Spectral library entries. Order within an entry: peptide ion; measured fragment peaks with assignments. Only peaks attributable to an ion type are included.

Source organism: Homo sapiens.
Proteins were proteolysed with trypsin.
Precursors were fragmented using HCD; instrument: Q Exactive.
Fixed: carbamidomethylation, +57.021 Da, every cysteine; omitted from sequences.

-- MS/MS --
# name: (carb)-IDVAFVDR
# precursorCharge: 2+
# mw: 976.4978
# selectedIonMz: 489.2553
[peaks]
  120.081 [354] [imm F]
  129.102 [961] [a1]
  157.097 [504] [b1]
  158.092 [56] [y1-NH3]
  175.119 [430] [y1]
  187.108 [58] [int DV-CO]
  215.102 [71] [int DV]
  272.124 [496] [b2]
  273.119 [76] [y2-NH3]
  343.198 [147] [a3]
  371.191 [218] [b3]
  372.189 [45] [y3-NH3]
  389.214 [175] [y3]
  536.282 [498] [y4]
  607.320 [999] [y5]
  706.388 [383] [y6]
  821.414 [619] [y7]
Conf.: 90%

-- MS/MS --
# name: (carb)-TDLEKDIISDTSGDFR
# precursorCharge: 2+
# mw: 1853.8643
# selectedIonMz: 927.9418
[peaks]
  175.119 [76] [y1]
  229.118 [59] [int DL]
  242.077 [180] [b2-H2O]
  243.133 [84] [int LE]
  260.087 [81] [b2]
  322.187 [999] [y2]
  345.176 [161] [a3]
  358.160 [55] [int DLE]
  373.171 [359] [b3]
  470.297 [62] [int KDII]
  486.255 [76] [b8 2+]
  502.213 [83] [b4]
  581.268 [59] [y5]
  677.335 [279] [y12 2+]
  682.315 [351] [y6]
  727.321 [54] [b6-H2O]
  728.308 [77] [b6-NH3]
  741.858 [59] [y13 2+]
  745.335 [290] [b6]
  797.339 [141] [y7]
  798.400 [112] [y14 2+]
  855.909 [64] [y15 2+]
  858.420 [141] [b7]
  884.373 [646] [y8]
  918.931 [69] [precursor-H2O 2+]
  919.425 [214] [precursor-NH3 2+]
  997.457 [663] [y9]
  1110.540 [342] [y10]
  1225.568 [651] [y11]
  1353.664 [291] [y12]
  1482.707 [135] [y13]
  1533.687 [71] [b14]
Conf.: 90%

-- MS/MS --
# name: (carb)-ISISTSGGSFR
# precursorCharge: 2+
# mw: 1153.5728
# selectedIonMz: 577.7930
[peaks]
  120.081 [102] [imm F]
  129.102 [445] [a1]
  157.097 [254] [b1]
  173.128 [107] [int SI-CO]
  175.119 [141] [y1]
  183.113 [53] [int SI-H2O]
  201.123 [132] [int SI]
  226.118 [201] [b2-H2O]
  244.129 [252] [b2]
  288.155 [63] [int SIS]
  322.187 [33] [y2]
  339.202 [167] [b3-H2O]
  357.213 [74] [b3]
  426.234 [35] [b4-H2O]
  466.241 [49] [y4]
  523.262 [186] [y5]
  610.294 [268] [y6]
  711.341 [291] [y7]
  780.361 [69] [y8-H2O]
  781.349 [33] [y8-NH3]
  798.373 [999] [y8]
  911.455 [118] [y9]
  998.488 [373] [y10]
Conf.: 85%